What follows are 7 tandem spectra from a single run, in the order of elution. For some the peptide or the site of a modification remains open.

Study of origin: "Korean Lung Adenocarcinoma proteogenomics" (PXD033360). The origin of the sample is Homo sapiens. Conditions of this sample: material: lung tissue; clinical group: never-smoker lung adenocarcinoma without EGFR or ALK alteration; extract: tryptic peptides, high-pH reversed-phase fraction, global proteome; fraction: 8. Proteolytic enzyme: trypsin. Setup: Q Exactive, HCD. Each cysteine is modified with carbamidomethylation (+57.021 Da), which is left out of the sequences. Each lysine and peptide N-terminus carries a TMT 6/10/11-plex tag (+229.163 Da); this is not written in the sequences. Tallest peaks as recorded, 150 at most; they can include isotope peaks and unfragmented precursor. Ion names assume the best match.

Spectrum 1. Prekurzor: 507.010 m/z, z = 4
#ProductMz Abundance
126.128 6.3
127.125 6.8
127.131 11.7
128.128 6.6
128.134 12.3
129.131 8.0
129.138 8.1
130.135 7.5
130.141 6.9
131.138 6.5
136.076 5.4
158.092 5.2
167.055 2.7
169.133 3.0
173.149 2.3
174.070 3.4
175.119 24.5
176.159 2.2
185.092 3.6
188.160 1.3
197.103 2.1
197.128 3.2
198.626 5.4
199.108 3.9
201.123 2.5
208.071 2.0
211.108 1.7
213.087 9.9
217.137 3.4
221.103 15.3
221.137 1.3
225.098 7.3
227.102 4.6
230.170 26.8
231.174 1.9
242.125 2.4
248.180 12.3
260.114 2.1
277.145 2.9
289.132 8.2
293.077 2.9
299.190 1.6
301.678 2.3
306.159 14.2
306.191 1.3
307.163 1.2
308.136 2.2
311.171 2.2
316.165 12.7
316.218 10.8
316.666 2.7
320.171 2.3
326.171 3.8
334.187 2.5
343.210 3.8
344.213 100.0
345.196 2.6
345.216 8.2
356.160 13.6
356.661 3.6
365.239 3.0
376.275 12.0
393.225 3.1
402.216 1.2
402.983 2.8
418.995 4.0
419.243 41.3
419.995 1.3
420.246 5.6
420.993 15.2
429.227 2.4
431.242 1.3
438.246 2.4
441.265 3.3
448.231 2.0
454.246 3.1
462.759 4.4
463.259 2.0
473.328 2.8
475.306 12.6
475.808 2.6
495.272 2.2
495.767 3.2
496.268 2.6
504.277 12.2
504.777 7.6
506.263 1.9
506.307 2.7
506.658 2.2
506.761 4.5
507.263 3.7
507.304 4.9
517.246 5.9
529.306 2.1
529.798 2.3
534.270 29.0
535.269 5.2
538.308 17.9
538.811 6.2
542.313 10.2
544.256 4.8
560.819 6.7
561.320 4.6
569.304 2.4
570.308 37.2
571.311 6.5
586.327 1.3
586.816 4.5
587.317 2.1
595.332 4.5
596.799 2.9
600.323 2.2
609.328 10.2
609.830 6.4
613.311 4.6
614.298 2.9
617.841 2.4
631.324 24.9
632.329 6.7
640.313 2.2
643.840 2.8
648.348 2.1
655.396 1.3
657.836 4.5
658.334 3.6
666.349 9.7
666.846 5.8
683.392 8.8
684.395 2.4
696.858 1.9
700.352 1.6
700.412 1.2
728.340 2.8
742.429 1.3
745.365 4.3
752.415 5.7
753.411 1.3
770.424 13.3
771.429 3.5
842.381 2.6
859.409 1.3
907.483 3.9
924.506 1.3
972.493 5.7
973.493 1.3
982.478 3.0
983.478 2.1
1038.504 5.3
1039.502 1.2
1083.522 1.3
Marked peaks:
175.119 y1 +R
306.159 y2 +M
419.243 y3 +L
344.213 b1 +N
441.265 b2 +P
570.308 b3 +E
683.392 b4 +I
770.424 b5 +S
907.483 b6 +H
454.246 b6^2
158.092 y1-NH3
289.132 y2-NH3
402.216 y3-NH3
752.415 b5-H2O
316.218 a1
542.313 a3
655.396 a4
742.429 a5
506.761 parent^4
230.170 intact tag
126.128 tag reporter
127.125 tag reporter
127.131 tag reporter
128.128 tag reporter
128.134 tag reporter
129.131 tag reporter
129.138 tag reporter
130.135 tag reporter
130.141 tag reporter
131.138 tag reporter
231.174 intact tag isotope
307.163 y2 isotope
345.216 b1 isotope
420.246 y3 isotope
571.311 b3 isotope
684.395 b4 isotope
771.429 b5 isotope
Call: NPEISHMLNNPELMR isolated at M+1
Probability correct: 50%
Next best: NPEISHMLN[Deamidated]NPELMR (25%); NPEISHMLNN[Deamidated]PELMR (25%)

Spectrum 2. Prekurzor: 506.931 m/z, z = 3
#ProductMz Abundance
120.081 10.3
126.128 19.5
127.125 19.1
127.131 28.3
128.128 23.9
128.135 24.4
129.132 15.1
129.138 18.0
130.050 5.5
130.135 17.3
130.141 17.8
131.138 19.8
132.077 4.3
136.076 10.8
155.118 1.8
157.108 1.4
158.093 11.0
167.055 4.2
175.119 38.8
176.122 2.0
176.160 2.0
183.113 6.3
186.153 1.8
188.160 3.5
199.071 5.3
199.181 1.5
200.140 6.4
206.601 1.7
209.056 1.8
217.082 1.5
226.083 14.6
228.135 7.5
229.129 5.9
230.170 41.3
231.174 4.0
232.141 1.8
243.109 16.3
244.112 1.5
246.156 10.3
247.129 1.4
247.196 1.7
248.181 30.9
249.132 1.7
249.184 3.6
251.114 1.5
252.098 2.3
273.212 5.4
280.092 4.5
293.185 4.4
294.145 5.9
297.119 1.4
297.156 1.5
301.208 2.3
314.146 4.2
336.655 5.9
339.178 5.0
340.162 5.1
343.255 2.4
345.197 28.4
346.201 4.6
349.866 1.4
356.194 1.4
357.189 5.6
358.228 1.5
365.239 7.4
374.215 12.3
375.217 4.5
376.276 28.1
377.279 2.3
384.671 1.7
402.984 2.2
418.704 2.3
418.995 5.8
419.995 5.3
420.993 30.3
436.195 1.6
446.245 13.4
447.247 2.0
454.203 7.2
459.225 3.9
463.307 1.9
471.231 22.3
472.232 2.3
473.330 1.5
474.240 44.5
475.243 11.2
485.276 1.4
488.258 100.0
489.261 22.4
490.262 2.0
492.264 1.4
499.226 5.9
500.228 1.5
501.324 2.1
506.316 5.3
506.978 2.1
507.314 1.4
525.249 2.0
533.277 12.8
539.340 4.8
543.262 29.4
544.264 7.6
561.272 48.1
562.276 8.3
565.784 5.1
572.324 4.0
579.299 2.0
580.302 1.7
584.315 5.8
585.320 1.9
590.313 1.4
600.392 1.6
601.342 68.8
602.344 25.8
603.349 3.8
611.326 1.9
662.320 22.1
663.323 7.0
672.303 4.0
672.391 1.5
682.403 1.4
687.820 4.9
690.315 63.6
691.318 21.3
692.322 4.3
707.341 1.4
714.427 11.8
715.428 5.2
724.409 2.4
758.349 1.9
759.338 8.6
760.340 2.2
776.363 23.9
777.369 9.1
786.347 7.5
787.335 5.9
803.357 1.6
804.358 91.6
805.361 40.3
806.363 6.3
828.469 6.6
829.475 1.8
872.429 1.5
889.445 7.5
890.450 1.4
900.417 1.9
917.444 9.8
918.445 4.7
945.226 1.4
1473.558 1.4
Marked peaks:
175.119 y1 +R
246.156 y2 +A
374.215 y3 +Q
488.258 y4 +N
601.342 y5 +L
714.427 y6 +L
828.469 y7 +N
345.197 b1 +D
474.240 b2 +E
561.272 b3 +S
690.315 b4 +E
804.358 b5 +N
917.444 b6 +L
157.108 y1-H2O
158.093 y1-NH3
229.129 y2-NH3
357.189 y3-NH3
471.231 y4-NH3
584.315 y5-NH3
543.262 b3-H2O
672.303 b4-H2O
786.347 b5-H2O
787.335 b5-NH3
900.417 b6-NH3
446.245 a2
533.277 a3
662.320 a4
776.363 a5
889.445 a6
199.071 int(ES-H2O)
200.140 int(NL-CO)
217.082 int(ES)
228.135 int(NL)
243.109 int(NQ)
314.146 int(NQA)
356.194 int(LNQ)
230.170 intact tag
126.128 tag reporter
127.125 tag reporter
127.131 tag reporter
128.128 tag reporter
128.135 tag reporter
129.132 tag reporter
129.138 tag reporter
130.135 tag reporter
130.141 tag reporter
131.138 tag reporter
176.122 y1 isotope
231.174 intact tag isotope
244.112 int(NQ) isotope
346.201 b1 isotope
375.217 y3 isotope
447.247 a2 isotope
472.232 y4-NH3 isotope
475.243 b2 isotope
489.261 y4 isotope
490.262 y4 2nd isotope
544.264 b3-H2O isotope
562.276 b3 isotope
585.320 y5-NH3 isotope
602.344 y5 isotope
603.349 y5 2nd isotope
663.323 a4 isotope
691.318 b4 isotope
692.322 b4 2nd isotope
715.428 y6 isotope
777.369 a5 isotope
805.361 b5 isotope
806.363 b5 2nd isotope
829.475 y7 isotope
890.450 a6 isotope
918.445 b6 isotope
Call: DESENLLNQAR isolated at M+1
Probability correct: 99%
Next best: none close
Modified residues: only the fixed ones | Molecular formula: C59[13C]4H105N18[15N]O24

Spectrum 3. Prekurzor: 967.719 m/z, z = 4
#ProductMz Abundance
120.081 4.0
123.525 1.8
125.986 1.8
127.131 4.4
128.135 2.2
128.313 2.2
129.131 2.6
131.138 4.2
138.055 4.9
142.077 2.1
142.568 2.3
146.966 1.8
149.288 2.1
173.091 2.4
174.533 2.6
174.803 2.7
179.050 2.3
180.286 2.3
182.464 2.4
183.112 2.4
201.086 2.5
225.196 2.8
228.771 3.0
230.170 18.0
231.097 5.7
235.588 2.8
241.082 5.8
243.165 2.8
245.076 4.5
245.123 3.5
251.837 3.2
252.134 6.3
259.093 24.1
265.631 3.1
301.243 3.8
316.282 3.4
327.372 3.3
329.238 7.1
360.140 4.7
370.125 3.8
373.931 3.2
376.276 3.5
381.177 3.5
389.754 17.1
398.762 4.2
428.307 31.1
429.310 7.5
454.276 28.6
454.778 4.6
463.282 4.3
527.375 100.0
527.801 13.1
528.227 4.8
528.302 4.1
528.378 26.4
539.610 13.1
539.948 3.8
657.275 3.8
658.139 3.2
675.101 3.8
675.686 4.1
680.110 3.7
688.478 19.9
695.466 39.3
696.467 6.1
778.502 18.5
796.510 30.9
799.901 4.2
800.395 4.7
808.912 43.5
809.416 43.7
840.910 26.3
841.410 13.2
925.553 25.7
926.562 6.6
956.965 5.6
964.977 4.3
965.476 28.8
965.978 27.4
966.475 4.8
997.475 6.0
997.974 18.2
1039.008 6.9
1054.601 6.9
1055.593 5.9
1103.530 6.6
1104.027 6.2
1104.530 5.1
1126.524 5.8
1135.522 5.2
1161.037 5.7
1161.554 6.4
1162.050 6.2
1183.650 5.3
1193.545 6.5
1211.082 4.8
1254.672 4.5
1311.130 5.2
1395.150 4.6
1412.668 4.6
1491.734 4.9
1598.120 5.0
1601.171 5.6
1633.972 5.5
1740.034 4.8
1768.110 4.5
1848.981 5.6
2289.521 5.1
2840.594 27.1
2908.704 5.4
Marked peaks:
376.276 y1 +K
688.478 y3 +RR
840.910 y12^2
997.475 y15^2 +PTD
1135.522 y17^2 +EF
329.238 b1 +V
428.307 b2 +V
527.375 b3 +V
695.466 b5 +PA
796.510 b6 +T
925.553 b7 +E
1054.601 b8 +E
1183.650 b9 +E
1254.672 b10 +A
808.912 y12-CH4SO^2
965.476 y15-CH4SO^2
1103.530 y17-CH4SO^2
1126.524 y17-H2O^2
778.502 b6-H2O
301.243 a1
173.091 int(AT)
201.086 int(EA)
231.097 int(TE)
241.082 int(EE-H2O)
245.076 int(DE)
259.093 int(EE)
360.140 int(TEE)
528.227 int(PATEE)
657.275 int(PATEEE)
120.081 immonium F
230.170 intact tag
127.131 tag reporter
128.135 tag reporter
129.131 tag reporter
131.138 tag reporter
429.310 b2 isotope
696.467 b5 isotope
809.416 y12-CH4SO^2 isotope
841.410 y12^2 isotope
926.562 b7 isotope
965.978 y15-CH4SO^2 isotope
966.475 y15-CH4SO^2 2nd isotope
997.974 y15^2 isotope
1104.027 y17-CH4SO^2 isotope
1104.530 y17-CH4SO^2 2nd isotope
Call: VVVPATEEEAEVDEFPTDGEM[Oxidation]SAQEEDRRK isolated at M+1
Probability correct: 90%
Next best: none close
Modified residues: oxidation on M21 | Molecular formula: C157[13C]8H262N40[15N]2O62S

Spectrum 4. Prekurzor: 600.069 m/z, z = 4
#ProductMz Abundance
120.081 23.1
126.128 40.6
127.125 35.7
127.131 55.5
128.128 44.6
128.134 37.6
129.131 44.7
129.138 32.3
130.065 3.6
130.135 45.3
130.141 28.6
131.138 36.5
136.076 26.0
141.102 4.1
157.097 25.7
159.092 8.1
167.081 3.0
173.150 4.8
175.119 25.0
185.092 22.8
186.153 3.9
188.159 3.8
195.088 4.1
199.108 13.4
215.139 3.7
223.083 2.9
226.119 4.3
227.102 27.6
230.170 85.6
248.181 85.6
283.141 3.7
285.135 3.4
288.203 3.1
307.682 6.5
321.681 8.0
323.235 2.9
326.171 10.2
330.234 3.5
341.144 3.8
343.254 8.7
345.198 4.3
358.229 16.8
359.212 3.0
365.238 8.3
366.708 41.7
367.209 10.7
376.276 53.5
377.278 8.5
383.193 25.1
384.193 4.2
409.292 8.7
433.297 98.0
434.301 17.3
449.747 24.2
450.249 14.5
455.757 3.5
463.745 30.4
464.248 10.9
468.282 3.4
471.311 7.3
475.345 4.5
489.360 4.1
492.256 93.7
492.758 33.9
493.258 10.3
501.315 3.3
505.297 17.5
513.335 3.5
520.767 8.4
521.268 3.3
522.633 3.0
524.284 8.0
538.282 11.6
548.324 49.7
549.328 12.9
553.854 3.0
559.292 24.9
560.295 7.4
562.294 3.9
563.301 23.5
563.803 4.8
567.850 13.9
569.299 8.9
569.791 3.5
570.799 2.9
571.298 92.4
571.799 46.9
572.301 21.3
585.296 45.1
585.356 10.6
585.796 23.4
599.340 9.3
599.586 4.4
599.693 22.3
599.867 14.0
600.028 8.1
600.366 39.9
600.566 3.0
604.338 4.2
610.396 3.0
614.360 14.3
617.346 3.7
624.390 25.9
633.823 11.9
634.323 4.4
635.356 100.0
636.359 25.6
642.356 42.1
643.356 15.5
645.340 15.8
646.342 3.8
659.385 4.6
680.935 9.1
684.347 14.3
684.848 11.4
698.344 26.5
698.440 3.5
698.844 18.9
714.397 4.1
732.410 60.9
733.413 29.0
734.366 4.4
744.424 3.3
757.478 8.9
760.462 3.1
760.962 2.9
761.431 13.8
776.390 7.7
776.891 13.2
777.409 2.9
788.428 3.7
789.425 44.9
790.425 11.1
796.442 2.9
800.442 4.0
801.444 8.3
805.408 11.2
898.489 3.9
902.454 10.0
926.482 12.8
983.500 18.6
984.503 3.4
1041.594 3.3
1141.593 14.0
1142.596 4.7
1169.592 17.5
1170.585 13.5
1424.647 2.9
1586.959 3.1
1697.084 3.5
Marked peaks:
376.276 y1 +K
433.297 y2 +G
548.324 y3 +D
635.356 y4 +S
732.410 y5 +P
366.708 y5^2
358.229 b1 +Q
505.297 b2 +F
642.356 b3 +H
321.681 b3^2
789.425 b4 +F
926.482 b5 +H
463.745 b5^2
983.500 b6 +G
492.256 b6^2
1169.592 b7 +W
585.296 b7^2
633.823 b8^2 +P
698.344 b9^2 +E
776.390 b11^2 +VG
617.346 y4-H2O
714.397 y5-H2O
330.234 a1
614.360 a3
761.431 a4
898.489 a5
1141.593 a7
157.097 int(VG)
167.081 int(PS-H2O)
185.092 int(PS)
195.088 int(HG)
199.108 int(PE-CO)
227.102 int(PE)
285.135 int(FH)
326.171 int(PEV)
383.193 int(PEVG)
120.081 immonium F
159.092 immonium W
230.170 intact tag
126.128 tag reporter
127.125 tag reporter
127.131 tag reporter
128.128 tag reporter
128.134 tag reporter
129.131 tag reporter
129.138 tag reporter
130.135 tag reporter
130.141 tag reporter
131.138 tag reporter
367.209 y5^2 isotope
377.278 y1 isotope
384.193 int(PEVG) isotope
434.301 y2 isotope
464.248 b5^2 isotope
492.758 b6^2 isotope
493.258 b6^2 2nd isotope
549.328 y3 isotope
585.796 b7^2 isotope
634.323 b8^2 isotope
636.359 y4 isotope
643.356 b3 isotope
698.844 b9^2 isotope
733.413 y5 isotope
776.891 b11^2 isotope
790.425 b4 isotope
984.503 b6 isotope
1142.596 a7 isotope
Call: QFHFHGWPEVGIPSDGK isolated at M+1
Probability correct: 99%
Next best: none close
Modified residues: only the fixed ones | Molecular formula: C107[13C]8H164N26[15N]2O28

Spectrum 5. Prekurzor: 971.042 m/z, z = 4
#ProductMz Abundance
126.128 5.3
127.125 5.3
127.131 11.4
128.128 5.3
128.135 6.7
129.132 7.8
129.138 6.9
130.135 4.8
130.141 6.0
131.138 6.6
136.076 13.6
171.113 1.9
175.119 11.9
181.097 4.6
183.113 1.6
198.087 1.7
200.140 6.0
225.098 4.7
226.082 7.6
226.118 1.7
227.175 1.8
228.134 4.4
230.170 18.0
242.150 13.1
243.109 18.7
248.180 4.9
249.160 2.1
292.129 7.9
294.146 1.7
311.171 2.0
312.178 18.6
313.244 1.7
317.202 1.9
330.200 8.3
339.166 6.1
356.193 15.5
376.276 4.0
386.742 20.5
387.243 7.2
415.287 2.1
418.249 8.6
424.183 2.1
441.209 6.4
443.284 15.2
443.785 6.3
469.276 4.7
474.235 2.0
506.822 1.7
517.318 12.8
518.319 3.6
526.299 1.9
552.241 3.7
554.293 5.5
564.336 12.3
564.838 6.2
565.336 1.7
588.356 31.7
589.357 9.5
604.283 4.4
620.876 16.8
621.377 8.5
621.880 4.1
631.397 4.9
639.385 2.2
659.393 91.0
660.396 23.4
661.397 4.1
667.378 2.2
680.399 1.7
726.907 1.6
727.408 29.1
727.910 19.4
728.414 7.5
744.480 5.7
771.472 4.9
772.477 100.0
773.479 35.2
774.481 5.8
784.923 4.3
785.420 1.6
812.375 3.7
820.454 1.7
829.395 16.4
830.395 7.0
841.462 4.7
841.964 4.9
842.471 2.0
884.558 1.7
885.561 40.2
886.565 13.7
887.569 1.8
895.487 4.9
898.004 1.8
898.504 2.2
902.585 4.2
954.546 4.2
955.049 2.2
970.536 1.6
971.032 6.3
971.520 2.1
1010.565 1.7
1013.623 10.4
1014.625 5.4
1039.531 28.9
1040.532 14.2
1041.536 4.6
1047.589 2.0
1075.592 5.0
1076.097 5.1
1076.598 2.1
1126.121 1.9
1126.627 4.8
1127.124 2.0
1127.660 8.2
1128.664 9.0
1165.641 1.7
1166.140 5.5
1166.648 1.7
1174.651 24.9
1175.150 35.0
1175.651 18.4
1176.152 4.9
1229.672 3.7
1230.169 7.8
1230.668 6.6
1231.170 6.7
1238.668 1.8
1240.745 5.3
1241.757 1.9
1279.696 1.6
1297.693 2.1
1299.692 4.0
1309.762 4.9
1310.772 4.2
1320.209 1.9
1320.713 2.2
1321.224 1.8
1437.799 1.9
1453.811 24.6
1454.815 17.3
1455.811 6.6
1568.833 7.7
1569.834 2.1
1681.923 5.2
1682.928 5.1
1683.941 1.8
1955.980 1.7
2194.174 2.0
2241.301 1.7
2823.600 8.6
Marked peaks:
175.119 y1 +R
312.178 y2 +H
604.283 y4 +YE
829.395 y6 +PQ
1039.531 y8 +PL
1453.811 y10 +GK
727.408 y10^2
1568.833 y11 +D
784.923 y11^2
1681.923 y12 +L
841.462 y12^2
898.004 y13^2 +L
954.546 y14^2 +L
1075.592 y17^2 +GGQ
1126.121 y18^2 +T
1174.651 y19^2 +P
1238.668 y20^2 +Q
1320.209 y21^2 +Y
317.202 b1 +S
418.249 b2 +T
517.318 b3 +V
588.356 b4 +A
659.393 b5 +A
772.477 b6 +L
885.561 b7 +L
1013.623 b8 +Q
1127.660 b9 +N
1240.745 b10 +L
812.375 y6-NH3
1165.641 y19-H2O^2
1166.140 y19-NH3^2
1229.672 y20-H2O^2
1230.169 y20-NH3^2
2823.600 b23-NH3
631.397 a5
744.480 a6
171.113 int(VA)
200.140 int(NL-CO)
226.118 int(QP)
227.175 int(LL)
228.134 int(NL)
242.150 int(LQ)
243.109 int(QN)
292.129 int(YQ)
356.193 int(LQN)
415.287 int(GK)
441.209 int(PTGGQ)
469.276 int(LLQN)
554.293 int(PTGGQL)
136.076 immonium Y
230.170 intact tag
126.128 tag reporter
127.125 tag reporter
127.131 tag reporter
128.128 tag reporter
128.135 tag reporter
129.132 tag reporter
129.138 tag reporter
130.135 tag reporter
130.141 tag reporter
131.138 tag reporter
518.319 b3 isotope
589.357 b4 isotope
660.396 b5 isotope
661.397 b5 2nd isotope
727.910 y10^2 isotope
728.414 y10^2 2nd isotope
773.479 b6 isotope
774.481 b6 2nd isotope
785.420 y11^2 isotope
830.395 y6 isotope
841.964 y12^2 isotope
842.471 y12^2 2nd isotope
886.565 b7 isotope
887.569 b7 2nd isotope
898.504 y13^2 isotope
955.049 y14^2 isotope
1014.625 b8 isotope
1040.532 y8 isotope
1041.536 y8 2nd isotope
1076.097 y17^2 isotope
1076.598 y17^2 2nd isotope
1126.627 y18^2 isotope
1127.124 y18^2 2nd isotope
1128.664 b9 isotope
1166.648 y19-NH3^2 isotope
1175.150 y19^2 isotope
1175.651 y19^2 2nd isotope
1176.152 y19^2 3rd isotope
1230.668 y20-NH3^2 isotope
1231.170 y20-NH3^2 2nd isotope
1241.757 b10 isotope
1320.713 y21^2 isotope
1321.224 y21^2 2nd isotope
1454.815 y10 isotope
1455.811 y10 2nd isotope
1569.834 y11 isotope
1682.928 y12 isotope
1683.941 y12 2nd isotope
Call: STVAALLQNLYQPTGGQLLLDGKPLPQYEHR isolated at M+2
Probability correct: 95%
Next best: none close
Modified residues: only the fixed ones | Molecular formula: C170[13C]8H286N44[15N]2O50

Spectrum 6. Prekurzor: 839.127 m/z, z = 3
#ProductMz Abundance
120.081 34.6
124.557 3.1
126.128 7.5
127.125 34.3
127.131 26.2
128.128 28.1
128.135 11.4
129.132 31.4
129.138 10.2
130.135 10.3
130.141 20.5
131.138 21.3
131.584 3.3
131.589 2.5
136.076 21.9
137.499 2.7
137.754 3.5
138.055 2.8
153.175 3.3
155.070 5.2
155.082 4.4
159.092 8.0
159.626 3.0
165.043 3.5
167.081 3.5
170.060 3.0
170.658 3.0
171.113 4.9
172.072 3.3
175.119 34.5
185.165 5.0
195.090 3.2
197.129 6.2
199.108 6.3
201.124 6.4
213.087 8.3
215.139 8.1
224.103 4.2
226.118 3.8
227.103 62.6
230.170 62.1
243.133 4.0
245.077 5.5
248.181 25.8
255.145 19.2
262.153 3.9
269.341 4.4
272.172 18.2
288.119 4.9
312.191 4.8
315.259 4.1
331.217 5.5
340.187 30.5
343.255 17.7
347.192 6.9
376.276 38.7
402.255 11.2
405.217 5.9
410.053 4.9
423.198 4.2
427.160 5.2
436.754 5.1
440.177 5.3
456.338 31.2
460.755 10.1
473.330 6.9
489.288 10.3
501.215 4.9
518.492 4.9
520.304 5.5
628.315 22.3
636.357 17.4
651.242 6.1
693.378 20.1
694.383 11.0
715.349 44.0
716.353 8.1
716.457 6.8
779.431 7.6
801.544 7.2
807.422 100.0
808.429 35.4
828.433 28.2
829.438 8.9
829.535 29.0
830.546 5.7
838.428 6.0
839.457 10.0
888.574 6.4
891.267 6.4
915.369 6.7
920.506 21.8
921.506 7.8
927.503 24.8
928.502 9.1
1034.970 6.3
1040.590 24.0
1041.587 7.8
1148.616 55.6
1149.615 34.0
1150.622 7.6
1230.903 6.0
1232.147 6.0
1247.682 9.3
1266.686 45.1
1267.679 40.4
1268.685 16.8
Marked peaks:
175.119 y1 +R
272.172 y2 +P
628.315 y6
715.349 y7 +S
828.433 y8 +I
927.503 y9 +V
1040.590 y10 +I
1266.686 y12 +PE
331.217 b1 +T
402.255 b2 +A
489.288 b3 +S
636.357 b4 +F
693.378 b5 +G
807.422 b6 +N
920.506 b7 +I
1148.616 b9 +LD
1247.682 b10 +V
255.145 y2-NH3
779.431 a6
172.072 int(GN)
197.129 int(VP)
199.108 int(PE-CO)
201.124 int(IS)
215.139 int(EI-CO)
226.118 int(QP)
227.103 int(PE)
243.133 int(EI)
340.187 int(PEI)
120.081 immonium F
230.170 intact tag
126.128 tag reporter
127.125 tag reporter
127.131 tag reporter
128.128 tag reporter
128.135 tag reporter
129.132 tag reporter
129.138 tag reporter
130.135 tag reporter
130.141 tag reporter
131.138 tag reporter
694.383 b5 isotope
716.353 y7 isotope
808.429 b6 isotope
829.438 y8 isotope
921.506 b7 isotope
928.502 y9 isotope
1041.587 y10 isotope
1149.615 b9 isotope
1150.622 b9 2nd isotope
1267.679 y12 isotope
1268.685 y12 2nd isotope
Call: TASFGNILDVPEIVISGNGQPR isolated at M+2
Probability correct: 99%
Next best: none close
Modified residues: only the fixed ones | Molecular formula: C108[13C]4H182N29[15N]O35

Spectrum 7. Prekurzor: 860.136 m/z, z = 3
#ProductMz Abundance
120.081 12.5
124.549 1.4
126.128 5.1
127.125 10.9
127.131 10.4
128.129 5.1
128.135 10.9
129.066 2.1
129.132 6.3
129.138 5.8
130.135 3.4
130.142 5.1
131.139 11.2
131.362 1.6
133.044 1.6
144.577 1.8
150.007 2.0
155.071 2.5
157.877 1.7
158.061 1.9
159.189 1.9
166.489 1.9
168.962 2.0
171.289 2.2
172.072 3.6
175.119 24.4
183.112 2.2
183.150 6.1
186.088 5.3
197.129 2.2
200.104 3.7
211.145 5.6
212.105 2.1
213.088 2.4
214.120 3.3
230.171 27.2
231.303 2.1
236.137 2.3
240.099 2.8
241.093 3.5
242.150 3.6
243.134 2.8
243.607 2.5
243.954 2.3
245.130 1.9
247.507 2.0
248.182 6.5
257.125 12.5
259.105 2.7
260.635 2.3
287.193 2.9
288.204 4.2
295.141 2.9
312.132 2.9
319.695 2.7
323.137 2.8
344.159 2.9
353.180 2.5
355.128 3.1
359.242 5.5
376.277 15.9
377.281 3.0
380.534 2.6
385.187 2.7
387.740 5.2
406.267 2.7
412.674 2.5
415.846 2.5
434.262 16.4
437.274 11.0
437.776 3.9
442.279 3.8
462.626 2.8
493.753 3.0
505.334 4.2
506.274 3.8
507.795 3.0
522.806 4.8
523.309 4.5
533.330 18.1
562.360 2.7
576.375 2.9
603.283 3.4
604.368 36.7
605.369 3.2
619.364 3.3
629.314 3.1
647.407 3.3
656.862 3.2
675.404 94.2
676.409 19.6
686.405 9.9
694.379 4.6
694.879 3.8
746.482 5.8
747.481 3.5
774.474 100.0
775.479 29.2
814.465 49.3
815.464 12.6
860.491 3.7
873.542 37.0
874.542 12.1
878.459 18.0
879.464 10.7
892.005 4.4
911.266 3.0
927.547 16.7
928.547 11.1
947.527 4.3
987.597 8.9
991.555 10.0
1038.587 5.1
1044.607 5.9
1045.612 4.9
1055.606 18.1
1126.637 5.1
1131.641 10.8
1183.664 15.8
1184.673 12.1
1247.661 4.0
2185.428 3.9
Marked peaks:
175.119 y1 +R
288.204 y2 +I
359.242 y3 +A
506.274 y4 +M[Oxidation]
619.364 y5 +L
878.459 y8 +GAM
991.555 y9 +I
1247.661 y12 +GAQ
287.193 b1 +G
434.262 b2 +F
533.330 b3 +V
604.368 b4 +A
675.404 b5 +A
774.474 b6 +V
873.542 b7 +V
1044.607 b9 +NG
1131.641 b10 +S
442.279 y4-CH4SO
245.130 y4-NH3^2
686.405 y6-CH4SO
814.465 y8-CH4SO
927.547 y9-CH4SO
1055.606 y10-CH4SO
1126.637 y11-CH4SO
1183.664 y12-CH4SO
406.267 a2
505.334 a3
576.375 a4
647.407 a5
746.482 a6
129.066 int(GA)
172.072 int(NG)
186.088 int(QG)
200.104 int(AQ)
214.120 int(VN)
241.093 int(NGS-H2O)
242.150 int(QI)
257.125 int(AQG)
259.105 int(NGS)
344.159 int(GSAQ)
385.187 int(QGAQ)
120.081 immonium F
230.171 intact tag
126.128 tag reporter
127.125 tag reporter
127.131 tag reporter
128.129 tag reporter
128.135 tag reporter
129.132 tag reporter
129.138 tag reporter
130.135 tag reporter
130.142 tag reporter
131.139 tag reporter
605.369 b4 isotope
676.409 b5 isotope
747.481 a6 isotope
775.479 b6 isotope
815.464 y8-CH4SO isotope
874.542 b7 isotope
879.464 y8 isotope
928.547 y9-CH4SO isotope
1045.612 b9 isotope
1184.673 y12-CH4SO isotope
Call: GFVAAVVNGSAQGAQIGAMLM[Oxidation]AIR isolated at M+1
Probability correct: 98%
Next best: none close
Modified residues: oxidation on M21 | Molecular formula: C109[13C]4H190N31[15N]O32S2